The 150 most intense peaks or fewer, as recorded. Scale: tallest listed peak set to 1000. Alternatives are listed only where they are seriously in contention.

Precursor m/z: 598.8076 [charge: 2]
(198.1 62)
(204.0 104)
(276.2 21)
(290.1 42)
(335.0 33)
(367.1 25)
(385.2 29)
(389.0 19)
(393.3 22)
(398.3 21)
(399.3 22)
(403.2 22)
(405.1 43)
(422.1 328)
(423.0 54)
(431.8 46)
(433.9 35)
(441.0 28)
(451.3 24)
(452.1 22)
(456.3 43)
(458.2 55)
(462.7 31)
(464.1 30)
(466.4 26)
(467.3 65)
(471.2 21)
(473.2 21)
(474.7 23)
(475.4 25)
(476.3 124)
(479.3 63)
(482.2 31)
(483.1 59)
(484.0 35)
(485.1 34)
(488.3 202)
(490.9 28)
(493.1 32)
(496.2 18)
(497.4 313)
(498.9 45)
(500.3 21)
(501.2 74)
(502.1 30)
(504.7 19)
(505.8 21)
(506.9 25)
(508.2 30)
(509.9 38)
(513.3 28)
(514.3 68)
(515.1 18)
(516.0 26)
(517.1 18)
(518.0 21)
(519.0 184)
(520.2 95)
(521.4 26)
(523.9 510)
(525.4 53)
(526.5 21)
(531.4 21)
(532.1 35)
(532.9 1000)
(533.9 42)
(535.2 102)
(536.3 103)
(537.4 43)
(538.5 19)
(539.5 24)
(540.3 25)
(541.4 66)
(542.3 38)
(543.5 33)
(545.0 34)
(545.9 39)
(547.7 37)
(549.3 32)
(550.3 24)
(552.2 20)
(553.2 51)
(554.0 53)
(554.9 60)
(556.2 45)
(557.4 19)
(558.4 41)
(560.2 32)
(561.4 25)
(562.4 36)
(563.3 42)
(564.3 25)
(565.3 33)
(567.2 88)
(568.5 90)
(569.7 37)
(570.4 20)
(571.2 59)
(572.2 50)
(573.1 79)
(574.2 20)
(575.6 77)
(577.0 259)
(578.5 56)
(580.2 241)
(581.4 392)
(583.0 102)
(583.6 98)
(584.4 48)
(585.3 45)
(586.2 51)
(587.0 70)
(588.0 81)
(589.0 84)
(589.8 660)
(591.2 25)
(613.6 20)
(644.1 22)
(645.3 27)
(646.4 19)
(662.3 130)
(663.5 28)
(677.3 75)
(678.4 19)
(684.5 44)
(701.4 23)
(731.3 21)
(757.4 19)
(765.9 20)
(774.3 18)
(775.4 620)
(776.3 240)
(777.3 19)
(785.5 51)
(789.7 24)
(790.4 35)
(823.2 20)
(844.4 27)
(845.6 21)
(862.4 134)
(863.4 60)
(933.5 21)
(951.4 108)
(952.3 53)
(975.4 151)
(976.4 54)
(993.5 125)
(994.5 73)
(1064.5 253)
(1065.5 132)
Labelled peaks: 204.0 [y2]; 335.0 [y3]; 405.1 [y4-17]; 422.1 [y4]; 423.0 [y4+i]; 497.4 [b10^2]; 520.2 [b5]; 523.9 [b11-18^2]; 532.9 [b11^2]; 535.2 [y5]; 589.8 [parent-18^2]; 591.2 [b6]; 662.3 [b7]; 677.3 [y7]; 678.4 [y7+i]; 757.4 [b8-18]; 775.4 [b8]; 776.3 [b8+i]; 790.4 [y8]; 862.4 [b9]; 863.4 [b9+i]; 975.4 [b10-18]; 976.4 [b10-18+i]; 993.5 [b10]; 994.5 [b10+i]; 1064.5 [b11]; 1065.5 [b11+i]
Assignment: TPHAIAAISMAN
Conf.: confident
Molecular formula: C51H85N15O16S
Calculated monoisotopic mass: 1195.6019 Da
Precursor mass error: -1.1 ppm
Cleavages seen: 8 of 11
Organism: Vibrio cholerae
Measured neutral mass: 1195.601 Da
Order not shown by the fragments: T1-A4

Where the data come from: Organism: Vibrio cholerae. Pooled culture supernatants (20 µg protein) run on 10% Bis-Tris gel, cut into ten segments, reduced, alkylated, trypsin-digested; nanoLC-MS/MS on NanoAcquity with LTQ Orbitrap Velos, data-dependent top-15 acquisition. Experimental condition: strain: N16961 (El Tor O1); material: culture supernatant; genotype: rssP::kan (rhombosortase VC1981 insertion mutant); medium: LB broth; fraction: gel segment 10. Proteins were cut into peptides with trypsin. Instrument for these spectra: LTQ Orbitrap Velos. Fragment m/z values are accurate only to about 0.5.